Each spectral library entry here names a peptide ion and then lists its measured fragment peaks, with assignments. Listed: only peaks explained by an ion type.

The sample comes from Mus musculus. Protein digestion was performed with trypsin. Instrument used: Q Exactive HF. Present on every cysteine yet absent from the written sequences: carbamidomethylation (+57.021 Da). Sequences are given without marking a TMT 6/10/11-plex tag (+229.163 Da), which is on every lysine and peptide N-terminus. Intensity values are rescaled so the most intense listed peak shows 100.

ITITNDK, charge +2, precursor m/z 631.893
* (187.144, 2) = int. TI-28
* (215.139, 2) = int. TI
* (230.170, 100) = tag ion
* (315.259, 20) = a1
* (343.254, 23) = b1
* (376.276, 37) = y1
* (416.308, 2) = a2
* (426.293, 3) = b2-18
* (444.302, 23) = b2
* (491.303, 6) = y2
* (529.390, 4) = a3
* (539.376, 3) = b3-18
* (557.387, 8) = b3
* (605.346, 8) = y3
* (658.436, 5) = b4
* (706.394, 14) = y4
* (772.475, 2) = b5
* (819.478, 5) = y5
* (887.506, 8) = b6
* (920.527, 13) = y6
Confidence: 0.99

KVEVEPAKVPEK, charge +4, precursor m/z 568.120
* (230.170, 83) = tag ion
* (294.218, 11) = b1^2
* (343.752, 6) = b2^2
* (376.276, 35) = y1
* (408.273, 50) = b3^2
* (457.808, 12) = b4^2
* (505.319, 10) = y2
* (522.329, 31) = b5^2
* (523.671, 16) = b8^3
* (526.356, 13) = int. PAK
* (556.694, 5) = b9^3
* (570.856, 11) = b6^2
* (587.428, 9) = b1
* (602.372, 100) = y3
* (606.374, 7) = b7^2
* (613.898, 25) = y7^2
* (625.424, 11) = int. PAKV
* (686.498, 4) = b2
* (701.440, 19) = y4
* (727.955, 4) = y9^2
* (785.003, 5) = b8^2
* (815.541, 13) = b3
* (914.610, 7) = b4
* (1015.658, 4) = a5
* (1043.651, 16) = b5
Confidence: 0.90

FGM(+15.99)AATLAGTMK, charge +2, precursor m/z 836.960
* (120.081, 16) = F immonium
* (230.170, 100) = tag ion
* (349.244, 39) = a1
* (376.276, 33) = y1
* (377.239, 14) = b1
* (434.261, 13) = b2
* (489.303, 5) = y2-18
* (507.317, 15) = y2
* (517.297, 12) = b3-64
* (581.299, 3) = b3
* (588.334, 12) = b4-64
* (608.366, 6) = y3
* (659.372, 13) = b5-64
* (665.387, 17) = y4
* (736.423, 16) = y5
* (760.420, 17) = b6-64
* (804.965, 28) = p-64^2
* (824.422, 3) = b6
* (849.508, 12) = y6
* (873.508, 8) = b7-64
* (944.541, 7) = b8-64
* (950.557, 8) = y7
* (1001.562, 6) = b9-64
* (1021.594, 6) = y8
* (1092.627, 5) = y9
* (1102.612, 3) = b10-64
* (1232.688, 5) = y11-64
Confidence: 0.90

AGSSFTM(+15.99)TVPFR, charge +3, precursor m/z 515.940
* (112.087, 5) = R-17 immonium
* (120.081, 100) = F immonium
* (158.093, 9) = y1-17
* (175.119, 47) = y1
* (210.124, 7) = y3^2
* (217.134, 16) = int. PF-28
* (230.170, 40) = tag ion
* (231.080, 5) = int. TM(+15.99)-18
* (245.129, 9) = int. PF
* (249.090, 4) = int. TM(+15.99)
* (273.213, 7) = a1
* (301.208, 10) = b1
* (305.161, 11) = y2-17
* (322.188, 9) = y2
* (358.229, 12) = b2
* (402.214, 27) = y3-17
* (417.266, 10) = a3
* (419.240, 52) = y3
* (427.252, 7) = b3-18
* (445.260, 26) = b3
* (504.298, 27) = a4
* (514.283, 18) = b4-18
* (518.311, 13) = y4
* (532.294, 59) = b4
* (619.357, 25) = y5
* (651.367, 23) = a5
* (679.362, 20) = b5
* (702.395, 15) = y6-64
* (762.400, 18) = b6-18
* (780.408, 6) = b6
* (803.442, 6) = y7-64
Confidence: 0.99

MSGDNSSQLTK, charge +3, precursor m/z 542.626
* (101.072, 8) = Q immonium
* (230.170, 100) = tag ion
* (287.191, 5) = y3-17^2
* (361.211, 10) = b1
* (376.276, 71) = y1
* (448.243, 5) = b2
* (477.324, 47) = y2
* (505.264, 8) = b3
* (561.309, 18) = y8^2
* (590.409, 13) = y3
* (620.292, 36) = b4
* (701.446, 4) = y4-17
* (734.336, 17) = b5
* (803.354, 4) = b6-18
* (890.389, 4) = b7-18
Confidence: 0.99

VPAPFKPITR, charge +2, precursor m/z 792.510
* (112.087, 1) = R-17 immonium
* (141.102, 2) = int. PA-28
* (169.097, 2) = int. PA
* (175.119, 9) = y1
* (230.170, 100) = tag ion
* (301.244, 36) = a1
* (329.239, 28) = b1
* (469.335, 1) = a3
* (486.304, 6) = y4
* (497.329, 2) = b3
* (544.346, 5) = y7^2
* (579.866, 1) = y8^2
* (602.388, 6) = int. PFK
* (628.390, 5) = y9^2
* (770.478, 11) = int. PAPFK
* (812.526, 1) = int. PFKPI
* (843.564, 1) = y5
* (1070.657, 5) = y7-17
* (1087.685, 7) = y7
* (1158.725, 2) = y8
* (1238.748, 5) = y9-17
* (1255.775, 39) = y9
Confidence: 0.99